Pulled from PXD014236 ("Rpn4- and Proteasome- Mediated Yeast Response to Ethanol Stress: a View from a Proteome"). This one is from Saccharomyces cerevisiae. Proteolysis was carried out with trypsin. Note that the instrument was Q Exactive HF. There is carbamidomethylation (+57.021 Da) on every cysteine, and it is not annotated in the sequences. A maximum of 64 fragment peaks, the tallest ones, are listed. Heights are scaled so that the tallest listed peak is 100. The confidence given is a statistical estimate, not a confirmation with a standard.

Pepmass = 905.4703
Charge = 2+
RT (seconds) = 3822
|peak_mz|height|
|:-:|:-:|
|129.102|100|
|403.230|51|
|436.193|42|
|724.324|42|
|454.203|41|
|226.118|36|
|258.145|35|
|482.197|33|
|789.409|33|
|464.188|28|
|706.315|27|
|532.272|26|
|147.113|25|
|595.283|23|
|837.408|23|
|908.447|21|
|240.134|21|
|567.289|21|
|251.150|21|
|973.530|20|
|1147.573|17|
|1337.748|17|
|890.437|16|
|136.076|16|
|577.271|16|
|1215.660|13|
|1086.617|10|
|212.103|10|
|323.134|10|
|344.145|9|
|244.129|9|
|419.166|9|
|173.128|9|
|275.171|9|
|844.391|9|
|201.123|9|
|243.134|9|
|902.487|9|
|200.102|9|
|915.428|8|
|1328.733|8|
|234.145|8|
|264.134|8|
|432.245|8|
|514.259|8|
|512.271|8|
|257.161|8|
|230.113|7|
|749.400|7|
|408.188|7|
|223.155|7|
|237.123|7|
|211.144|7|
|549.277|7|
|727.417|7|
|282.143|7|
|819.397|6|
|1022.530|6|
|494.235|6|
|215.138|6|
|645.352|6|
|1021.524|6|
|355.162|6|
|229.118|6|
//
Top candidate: ETNHLEIALGSIEGAQK, confident
PTMs: none
Molecular formula: C77H128N22O28
Calculated mass: 1808.9268 Da
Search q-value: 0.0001
From protein: Protein SLF1 (SLF1, Q12034)
Taxon: Saccharomyces cerevisiae
Annotation:
- y1+, 147.113
- y2+, 275.171
- y4+, 403.230
- y5+, 532.272
- y6+, 645.352
- y8+, 789.409
- y9+, 902.487
- y10+, 973.530
- y11+, 1086.617
- y12+, 1215.660
- y13+, 1328.733
- b4+, 482.197
- b5+, 595.283
- b6+, 724.324
- b7+, 837.408
- b8+, 908.447
- b9+, 1021.524
- y1-H2O+, 129.102
- y2-H2O+, 257.161
- y2-NH3+, 258.145
- y5-H2O+, 514.259
- b4-H2O+, 464.188
- b5-H2O+, 577.271
- b6-H2O+, 706.315
- b7-H2O+, 819.397
- b8-H2O+, 890.437
- b11-H2O+, 1147.573
- a4+, 454.203
- a5+, 567.289
- internal SI-CO, 173.128
- internal AQ, 200.102
- internal SI, 201.123
- internal LE-CO, 215.138
- internal HL-CO, 223.155
- internal LE, 243.134
- internal HL, 251.150
- internal NHLE, 494.235
- b9+ M+1, 1022.530